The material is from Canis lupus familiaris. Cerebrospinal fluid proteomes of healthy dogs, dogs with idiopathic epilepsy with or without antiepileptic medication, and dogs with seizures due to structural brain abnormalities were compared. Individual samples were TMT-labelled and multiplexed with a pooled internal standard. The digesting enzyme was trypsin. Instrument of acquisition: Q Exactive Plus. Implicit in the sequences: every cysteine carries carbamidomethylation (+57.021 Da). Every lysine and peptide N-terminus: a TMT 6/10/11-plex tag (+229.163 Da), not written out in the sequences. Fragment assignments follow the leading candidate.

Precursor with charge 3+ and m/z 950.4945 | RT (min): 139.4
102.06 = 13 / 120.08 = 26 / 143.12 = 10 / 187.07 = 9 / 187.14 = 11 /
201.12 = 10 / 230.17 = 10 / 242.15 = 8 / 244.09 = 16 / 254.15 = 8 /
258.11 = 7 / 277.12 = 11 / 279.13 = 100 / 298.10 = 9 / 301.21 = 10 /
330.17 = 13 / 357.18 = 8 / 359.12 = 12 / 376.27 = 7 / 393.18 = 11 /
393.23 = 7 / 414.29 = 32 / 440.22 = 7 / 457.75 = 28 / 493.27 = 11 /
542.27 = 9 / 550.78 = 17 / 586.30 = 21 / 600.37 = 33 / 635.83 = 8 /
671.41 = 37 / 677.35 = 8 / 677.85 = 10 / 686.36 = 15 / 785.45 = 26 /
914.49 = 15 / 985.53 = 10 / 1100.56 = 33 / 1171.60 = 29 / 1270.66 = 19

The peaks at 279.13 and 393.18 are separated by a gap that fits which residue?
Between the peaks lies a gap of 114.05, matching asparagine (N), for which the residue mass is 114.04.

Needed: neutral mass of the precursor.
2848.462 Da = 3 × (m/z − 1.00728).

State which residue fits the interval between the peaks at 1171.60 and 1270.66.
With a residue mass of 99.07, valine (V) matches the gap of 99.06.

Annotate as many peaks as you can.
102.06: immonium E
120.08: immonium F
187.07: internal-AD
201.12: internal-VT
230.17: cleaved tag
242.15: internal-AGL
244.09: internal-NE
258.11: internal-ADA
277.12: internal-FE
279.13: y2+
301.21: b1+
330.17: internal-TLD
357.18: internal-ADAV
393.18: y3+
414.29: b2+
600.37: b3+
671.41: b4+
785.45: b5+
914.49: b6+
985.53: b7+
1100.56: b8+
1171.60: b9+
1270.66: b10+

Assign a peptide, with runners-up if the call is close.
AIWANEADAVTLDAGLVFEAGLNPY
Probability correct: 0.99

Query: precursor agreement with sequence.
Using the theoretical m/z of 950.4901, one obtains an error of +4.6 ppm.

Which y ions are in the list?
y2 and y3.

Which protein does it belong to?
Serotransferrin (INHCA, A0A8C0TKF4), residues 121 to 145 (other genes whose proteins hold it: 1).

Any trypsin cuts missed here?
Missed sites: 0.